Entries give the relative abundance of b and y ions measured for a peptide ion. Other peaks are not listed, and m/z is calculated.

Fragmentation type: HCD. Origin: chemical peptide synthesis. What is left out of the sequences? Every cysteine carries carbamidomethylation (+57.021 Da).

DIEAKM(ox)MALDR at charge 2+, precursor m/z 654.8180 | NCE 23
175.12 36 y1
229.12 31 b2
358.16 36 b3
403.23 11 y3
429.20 44 b4
440.72 11 y7++
474.27 13 y4
476.24 100 y8++
540.76 77 y9++
597.30 77 y10++
605.31 17 y5
752.34 74 y6
880.44 33 y7
951.48 34 y8
1080.52 12 y9
1134.52 17 b10

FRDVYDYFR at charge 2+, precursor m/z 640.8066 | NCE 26
175.12 19 y1
304.18 9 b2
322.19 12 y2
419.20 10 b3
480.22 1 b7++
485.25 97 y3
518.27 2 b4
600.28 5 y4
681.34 4 b5
763.34 10 y5
796.36 100 b6
862.41 12 y6
959.43 21 b7
977.44 29 y7
1106.49 13 b8

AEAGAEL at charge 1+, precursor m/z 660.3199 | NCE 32
132.10 2 y1
201.09 100 b2
261.14 14 y2
272.12 29 b3
329.15 96 b4
332.18 7 y3
389.20 4 y4
400.18 36 b5
460.24 13 y5
529.23 16 b6

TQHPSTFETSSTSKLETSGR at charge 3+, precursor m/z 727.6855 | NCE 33
175.12 14 y1
230.11 9 b2
367.17 55 b3
395.72 5 y7++
420.22 16 y4
439.24 7 y8++
549.26 25 y5
576.80 2 y11++
627.32 7 y12++
662.35 34 y6
691.84 5 y13++
765.38 9 y14++
790.44 11 y7
815.90 7 y15++
859.42 16 y16++
877.47 14 y8
881.42 2 b16++
907.94 100 y17++
928.42 7 b8
976.47 14 y18++
978.52 9 y9
1065.55 14 y10
1152.59 16 y11
1253.63 9 y12
1382.68 7 y13

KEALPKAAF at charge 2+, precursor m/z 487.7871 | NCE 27
166.09 42 y1
237.12 31 y2
258.14 13 b2
308.16 4 y3
329.18 6 b3
334.21 2 b6++
369.73 17 b7++
405.25 41 b8++
436.26 4 y4
442.27 37 b4
533.31 100 y5
539.32 7 b5
646.39 16 y6
667.41 16 b6
717.43 54 y7
738.45 20 b7
809.49 10 b8
846.47 54 y8

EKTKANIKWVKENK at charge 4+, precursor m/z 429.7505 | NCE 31
147.11 40 y1
259.65 7 y4++
261.16 47 y2
309.18 7 y5++
390.20 47 y3
393.23 27 b7++
402.22 20 y6++
410.57 13 y10+++
453.27 20 y11+++
457.28 13 b8++
466.27 33 y7++
486.95 80 y12+++
487.29 60 b4
518.29 100 y4
522.81 13 y8++
523.96 60 b13+++
529.65 13 y13+++
579.84 20 y9++
615.35 53 y10++
617.36 27 y5
679.40 13 y11++
803.44 27 y6